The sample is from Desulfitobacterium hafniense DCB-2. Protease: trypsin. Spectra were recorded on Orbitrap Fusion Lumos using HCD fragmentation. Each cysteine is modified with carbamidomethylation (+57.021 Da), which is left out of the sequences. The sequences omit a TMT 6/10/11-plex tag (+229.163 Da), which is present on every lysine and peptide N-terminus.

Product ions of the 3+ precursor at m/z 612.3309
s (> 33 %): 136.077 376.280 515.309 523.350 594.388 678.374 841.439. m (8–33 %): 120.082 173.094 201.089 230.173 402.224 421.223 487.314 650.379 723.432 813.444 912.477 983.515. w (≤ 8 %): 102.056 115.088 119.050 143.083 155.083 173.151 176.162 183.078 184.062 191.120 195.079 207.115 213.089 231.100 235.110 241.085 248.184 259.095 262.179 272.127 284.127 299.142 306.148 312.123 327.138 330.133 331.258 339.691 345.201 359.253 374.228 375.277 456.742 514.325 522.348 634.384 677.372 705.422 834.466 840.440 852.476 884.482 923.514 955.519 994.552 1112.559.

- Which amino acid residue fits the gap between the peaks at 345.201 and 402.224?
  The step is 57.023; glycine (G) has residue mass 57.021 and matches it.

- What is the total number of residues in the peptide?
  12 residues long.

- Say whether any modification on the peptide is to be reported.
  No, nothing to report.

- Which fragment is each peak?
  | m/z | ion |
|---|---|
| 376.280 | y1 +K |
| 523.350 | y2 +F |
| 262.179 | y2^2+ |
| 594.388 | y3 +A |
| 723.432 | y4 +E |
| 852.476 | y5 +E |
| 923.514 | y6 +A |
| 994.552 | y7 +A |
| 345.201 | b1 +D |
| 402.224 | b2 +G |
| 515.309 | b3 +I |
| 678.374 | b4 +Y |
| 841.439 | b5 +Y |
| 912.477 | b6 +A |
| 983.515 | b7 +A |
| 1112.559 | b8 +E |
| 359.253 | y1-NH3 |
| 705.422 | y4-H2O |
| 834.466 | y5-H2O |
| 374.228 | a2 |
| 487.314 | a3 |
| 650.379 | a4 |
| 813.444 | a5 |
| 884.482 | a6 |
| 955.519 | a7 |
| 115.088 | int AA-CO |
| 143.083 | int AA |
| 173.094 | int AE-CO |
| 183.078 | int AE-H2O |
| 201.089 | int AE |
| 207.115 | int YA-CO |
| 231.100 | int EE-CO |
| 235.110 | int YA |
| 241.085 | int EE-H2O |
| 259.095 | int EE |
| 272.127 | int AAE |
| 299.142 | int YY-CO |
| 306.148 | int YAA |
| 312.123 | int AEE-H2O |
| 327.138 | int YY |
| 330.133 | int AEE |
| 102.056 | imm E |
| 120.082 | imm F |
| 136.077 | imm Y |
| 230.173 | tag ion |

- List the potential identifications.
  DGIYYAAEEAFK (confidence 99%)

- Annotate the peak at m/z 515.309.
  m/z 515.309 represents b3, namely the first 3 residues (DGI), charge 1+.

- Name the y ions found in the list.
  y1, y2, y3, y4, y5, y6 and y7.

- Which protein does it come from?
  Major membrane immunogen, membrane-anchored lipoprotein (Dhaf_1503, B8FP30), residues 298 to 309.

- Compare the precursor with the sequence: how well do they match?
  The error is +8.4 ppm, given a calculated m/z of 612.3258.